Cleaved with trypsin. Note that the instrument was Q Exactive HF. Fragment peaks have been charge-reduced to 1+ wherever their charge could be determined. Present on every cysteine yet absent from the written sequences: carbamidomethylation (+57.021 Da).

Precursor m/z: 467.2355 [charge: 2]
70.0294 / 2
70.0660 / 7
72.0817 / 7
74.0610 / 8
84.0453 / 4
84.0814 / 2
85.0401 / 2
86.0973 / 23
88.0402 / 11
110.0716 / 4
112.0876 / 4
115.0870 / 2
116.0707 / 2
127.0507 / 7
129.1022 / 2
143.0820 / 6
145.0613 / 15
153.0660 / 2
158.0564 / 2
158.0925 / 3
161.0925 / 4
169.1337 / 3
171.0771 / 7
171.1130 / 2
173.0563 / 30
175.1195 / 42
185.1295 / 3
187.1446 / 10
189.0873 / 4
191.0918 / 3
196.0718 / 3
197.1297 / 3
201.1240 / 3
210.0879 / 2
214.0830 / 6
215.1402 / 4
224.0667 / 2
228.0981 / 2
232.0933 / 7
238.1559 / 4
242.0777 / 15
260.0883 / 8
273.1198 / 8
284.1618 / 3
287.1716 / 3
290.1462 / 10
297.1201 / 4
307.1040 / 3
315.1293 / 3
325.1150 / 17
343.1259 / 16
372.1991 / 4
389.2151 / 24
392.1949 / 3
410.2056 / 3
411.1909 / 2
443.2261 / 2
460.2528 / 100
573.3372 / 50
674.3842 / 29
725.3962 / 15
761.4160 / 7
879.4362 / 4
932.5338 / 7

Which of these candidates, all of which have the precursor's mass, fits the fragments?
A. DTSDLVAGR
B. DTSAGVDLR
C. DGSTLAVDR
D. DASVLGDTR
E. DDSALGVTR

C. Count of matched b and y ions: 1 for A, 1 for B, 10 for C, 1 for D and 1 for E.

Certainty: 99%
Annotated peaks: immonium V 72.0817 | immonium T 74.0610 | immonium L/I 86.0973 | a1 88.0402 | immonium R-NH3 112.0876 | a2 145.0613 | y1-NH3 158.0925 | internal-ST-CO 161.0925 | internal-ST-H2O 171.0771 | internal-AV 171.1130 | b2 173.0563 | y1 175.1195 | internal-LA 185.1295 | internal-TL-CO 187.1446 | internal-ST 189.0873 | internal-TL-H2O 197.1297 | internal-TL 215.1402 | a3 232.0933 | b3-H2O 242.0777 | b3 260.0883 | y2-NH3 273.1198 | y5(2+) 287.1716 | y2 290.1462 | b4-H2O 343.1259 | y3 389.2151 | y4-NH3 443.2261 | y4 460.2528 | y5 573.3372 | y6 674.3842 | y7 761.4160